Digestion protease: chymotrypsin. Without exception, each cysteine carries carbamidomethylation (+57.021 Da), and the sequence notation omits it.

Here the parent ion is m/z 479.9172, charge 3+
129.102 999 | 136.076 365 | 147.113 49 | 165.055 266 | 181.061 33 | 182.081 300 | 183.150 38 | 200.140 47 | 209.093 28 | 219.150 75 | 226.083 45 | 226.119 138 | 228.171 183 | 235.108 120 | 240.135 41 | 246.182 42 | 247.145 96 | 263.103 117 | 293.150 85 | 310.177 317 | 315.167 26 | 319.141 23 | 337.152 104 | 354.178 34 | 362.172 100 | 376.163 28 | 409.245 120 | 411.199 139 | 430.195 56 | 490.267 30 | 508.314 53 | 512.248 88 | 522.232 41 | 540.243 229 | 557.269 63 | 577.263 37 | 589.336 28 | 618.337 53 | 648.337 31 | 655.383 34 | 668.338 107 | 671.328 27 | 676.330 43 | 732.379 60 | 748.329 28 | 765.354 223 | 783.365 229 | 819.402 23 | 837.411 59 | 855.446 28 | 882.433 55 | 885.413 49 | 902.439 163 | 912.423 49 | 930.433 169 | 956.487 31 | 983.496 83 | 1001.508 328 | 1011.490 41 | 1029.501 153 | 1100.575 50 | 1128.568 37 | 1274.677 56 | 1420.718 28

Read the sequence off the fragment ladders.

Taking the precursor at m/z 479.9172 with its charge of 3+, we get a neutral mass of 1436.730 Da.

y-ion series, C-terminus onward, starting at 19.018 (water plus a proton):
y1 182.081: +163.063 = Y
y2 310.177: +128.096 = K
y3 409.245: +99.068 = V
y4 508.314: +99.069 = V
y5 655.383: +147.069 = F
The whole peptide (MH+) lies 782.35 above the last y ion, matching an unresolved gap

b fragments, read from the N-terminus, starting with one proton (1.007):
b ion 226.083: +225.076 = an unresolved gap
b ion 354.178: +128.095 = K
b ion 411.199: +57.021 = G
b ion 540.243: +129.044 = E
b ion 668.338: +128.095 = K
b ion 783.365: +115.027 = D
b ion 930.433: +147.068 = F
b ion 1029.501: +99.068 = V
b ion 1128.568: +99.067 = V
Step from the last b ion to MH+ less water: 291.16 = maybe K + Y; order not shown

Sequence with mass gaps: {225.076}KGEKDFVVKY.

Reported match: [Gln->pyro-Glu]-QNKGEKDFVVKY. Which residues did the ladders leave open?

225.076: [Gln->pyro-Glu]-QN, 225.075 by calculation
Its calculated mass is 1436.730 Da, and the precursor gives 1436.730.

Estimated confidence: secure, 99%
Fragment annotation: 136.08 is Imm-Y | 182.08 is y1 | 219.15 is int(FV-CO) | 226.08 is b2 | 228.17 is int(VK) | 235.11 is int(DF-CO) | 247.15 is int(FV) | 263.10 is int(DF) | 293.15 is y2-NH3 | 310.18 is y2 | 315.17 is int(KGE) | 337.15 is b3-NH3 | 354.18 is b3 | 362.17 is int(DFV) | 409.25 is y3 | 411.20 is b4 | 430.20 is int(GEKD) | 490.27 is int(KDFV) | 508.31 is y4 | 512.25 is a5 | 522.23 is b5-H2O | 540.24 is b5 | 655.38 is y5 | 668.34 is b6 | 765.35 is b7-H2O | 783.37 is b7 | 902.44 is a8 | 912.42 is b8-H2O | 930.43 is b8 | 1001.51 is a9 | 1011.49 is b9-H2O | 1029.50 is b9 | 1100.58 is a10 | 1128.57 is b10